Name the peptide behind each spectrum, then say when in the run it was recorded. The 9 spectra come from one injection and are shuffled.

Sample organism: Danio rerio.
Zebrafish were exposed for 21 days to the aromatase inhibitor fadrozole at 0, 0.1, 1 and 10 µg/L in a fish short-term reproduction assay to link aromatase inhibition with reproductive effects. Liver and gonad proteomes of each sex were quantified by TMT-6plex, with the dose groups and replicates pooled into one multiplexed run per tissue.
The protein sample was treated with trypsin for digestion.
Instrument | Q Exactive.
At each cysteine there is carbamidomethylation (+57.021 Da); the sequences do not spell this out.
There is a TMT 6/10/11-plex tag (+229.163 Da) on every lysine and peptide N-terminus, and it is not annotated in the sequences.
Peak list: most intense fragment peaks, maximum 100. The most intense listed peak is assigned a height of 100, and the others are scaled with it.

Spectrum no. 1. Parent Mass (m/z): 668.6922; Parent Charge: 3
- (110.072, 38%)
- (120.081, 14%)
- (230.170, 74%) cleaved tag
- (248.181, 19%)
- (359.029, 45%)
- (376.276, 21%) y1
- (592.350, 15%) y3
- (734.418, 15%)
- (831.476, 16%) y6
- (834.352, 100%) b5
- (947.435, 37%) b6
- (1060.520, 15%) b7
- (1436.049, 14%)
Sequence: EAECDILIPAASEK [99%]
RT (min): 43.9

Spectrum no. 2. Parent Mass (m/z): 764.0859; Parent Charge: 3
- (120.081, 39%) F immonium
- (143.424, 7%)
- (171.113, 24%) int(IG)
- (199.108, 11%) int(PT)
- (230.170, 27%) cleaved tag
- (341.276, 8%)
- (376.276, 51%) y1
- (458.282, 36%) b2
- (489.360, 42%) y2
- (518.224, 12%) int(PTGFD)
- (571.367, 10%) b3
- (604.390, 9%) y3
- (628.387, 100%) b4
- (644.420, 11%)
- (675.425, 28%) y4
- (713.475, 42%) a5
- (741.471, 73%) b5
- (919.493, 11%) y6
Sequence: LDIGLPTGFDIDEADLK [99%]
RT (min): 111.7

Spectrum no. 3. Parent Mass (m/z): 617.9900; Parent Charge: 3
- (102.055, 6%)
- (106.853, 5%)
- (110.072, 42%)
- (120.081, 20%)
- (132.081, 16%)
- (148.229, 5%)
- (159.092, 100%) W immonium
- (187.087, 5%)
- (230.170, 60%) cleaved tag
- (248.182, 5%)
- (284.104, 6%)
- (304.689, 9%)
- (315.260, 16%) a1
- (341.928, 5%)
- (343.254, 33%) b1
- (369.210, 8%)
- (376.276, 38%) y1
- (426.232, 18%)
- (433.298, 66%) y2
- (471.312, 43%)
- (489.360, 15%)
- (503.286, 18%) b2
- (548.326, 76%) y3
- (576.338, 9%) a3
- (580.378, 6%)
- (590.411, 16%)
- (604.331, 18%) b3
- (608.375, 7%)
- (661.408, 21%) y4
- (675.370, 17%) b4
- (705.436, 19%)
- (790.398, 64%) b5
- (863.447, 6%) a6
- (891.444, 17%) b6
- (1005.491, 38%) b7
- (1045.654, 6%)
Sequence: ICTADTNWLDGK [99%]
RT (min): 62.2

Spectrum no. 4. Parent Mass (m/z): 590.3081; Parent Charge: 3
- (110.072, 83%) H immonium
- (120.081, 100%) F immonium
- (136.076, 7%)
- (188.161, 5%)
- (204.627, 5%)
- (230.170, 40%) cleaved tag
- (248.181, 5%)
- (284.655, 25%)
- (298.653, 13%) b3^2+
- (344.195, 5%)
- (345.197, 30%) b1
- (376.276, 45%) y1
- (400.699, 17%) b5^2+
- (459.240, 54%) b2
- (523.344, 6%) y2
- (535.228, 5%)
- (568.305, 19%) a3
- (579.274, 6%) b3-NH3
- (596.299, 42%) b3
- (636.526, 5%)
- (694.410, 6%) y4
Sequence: N[+0.9840]NHFGFGAGNFK [95%]
RT (min): 41.0

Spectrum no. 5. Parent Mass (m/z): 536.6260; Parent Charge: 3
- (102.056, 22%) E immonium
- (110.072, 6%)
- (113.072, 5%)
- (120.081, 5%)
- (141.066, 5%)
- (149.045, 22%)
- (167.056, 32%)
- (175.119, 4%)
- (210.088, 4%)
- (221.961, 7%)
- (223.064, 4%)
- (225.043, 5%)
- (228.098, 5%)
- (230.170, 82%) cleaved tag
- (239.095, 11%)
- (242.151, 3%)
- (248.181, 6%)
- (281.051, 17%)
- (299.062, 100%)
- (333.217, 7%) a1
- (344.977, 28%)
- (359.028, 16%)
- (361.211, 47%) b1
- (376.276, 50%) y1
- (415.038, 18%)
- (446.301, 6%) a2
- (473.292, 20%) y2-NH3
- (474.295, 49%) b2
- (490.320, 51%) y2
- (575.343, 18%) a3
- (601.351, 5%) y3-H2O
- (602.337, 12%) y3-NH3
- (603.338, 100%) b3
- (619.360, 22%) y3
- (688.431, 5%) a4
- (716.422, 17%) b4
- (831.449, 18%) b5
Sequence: MLELDGTENK [99%]
RT (min): 39.7

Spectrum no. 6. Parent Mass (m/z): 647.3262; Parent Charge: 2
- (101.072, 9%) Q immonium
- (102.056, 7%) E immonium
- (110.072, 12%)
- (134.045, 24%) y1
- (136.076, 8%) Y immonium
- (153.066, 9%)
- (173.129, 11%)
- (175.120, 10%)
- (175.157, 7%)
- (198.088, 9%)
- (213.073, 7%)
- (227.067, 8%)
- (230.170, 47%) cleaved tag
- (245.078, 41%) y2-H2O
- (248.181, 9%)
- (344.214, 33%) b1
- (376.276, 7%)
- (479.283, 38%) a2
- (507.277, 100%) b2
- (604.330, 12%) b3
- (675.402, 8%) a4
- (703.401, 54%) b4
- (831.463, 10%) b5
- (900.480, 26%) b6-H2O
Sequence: NYPVQSIED [99%]
RT (min): 25.7

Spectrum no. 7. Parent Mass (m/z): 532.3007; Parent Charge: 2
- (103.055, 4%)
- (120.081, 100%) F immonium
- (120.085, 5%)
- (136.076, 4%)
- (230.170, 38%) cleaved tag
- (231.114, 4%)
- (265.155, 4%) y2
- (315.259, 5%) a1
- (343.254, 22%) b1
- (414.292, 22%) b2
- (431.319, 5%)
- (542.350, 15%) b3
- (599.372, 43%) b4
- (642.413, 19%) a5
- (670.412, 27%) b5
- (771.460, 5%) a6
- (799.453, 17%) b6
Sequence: LAQGAEFV [99%]
RT (min): 50.9

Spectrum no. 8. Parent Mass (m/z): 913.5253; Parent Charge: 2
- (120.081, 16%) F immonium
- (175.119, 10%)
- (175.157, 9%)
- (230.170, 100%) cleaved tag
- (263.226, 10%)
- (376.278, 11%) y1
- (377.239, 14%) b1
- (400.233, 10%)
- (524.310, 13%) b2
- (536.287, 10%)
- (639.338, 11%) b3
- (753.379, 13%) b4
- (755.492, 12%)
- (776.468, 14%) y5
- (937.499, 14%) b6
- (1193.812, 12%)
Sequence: FFN[+0.9840]NLALALSEK [95%]; alternatively FFNN[+0.9840]LALALSEK [5%]
Localization is not certain.
RT (min): 119.8

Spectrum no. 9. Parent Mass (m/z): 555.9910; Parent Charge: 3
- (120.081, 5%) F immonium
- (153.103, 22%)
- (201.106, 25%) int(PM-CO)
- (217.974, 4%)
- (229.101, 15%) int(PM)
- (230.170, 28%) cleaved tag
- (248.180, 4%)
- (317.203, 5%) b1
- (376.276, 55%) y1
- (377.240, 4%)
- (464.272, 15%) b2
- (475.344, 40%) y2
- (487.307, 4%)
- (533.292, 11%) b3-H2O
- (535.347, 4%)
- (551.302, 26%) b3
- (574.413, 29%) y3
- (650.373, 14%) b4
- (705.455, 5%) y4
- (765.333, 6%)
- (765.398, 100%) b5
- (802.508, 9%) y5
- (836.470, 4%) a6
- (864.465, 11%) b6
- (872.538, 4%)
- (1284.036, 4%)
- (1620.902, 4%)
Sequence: SFSVDVPMVVK [99%]
RT (min): 72.5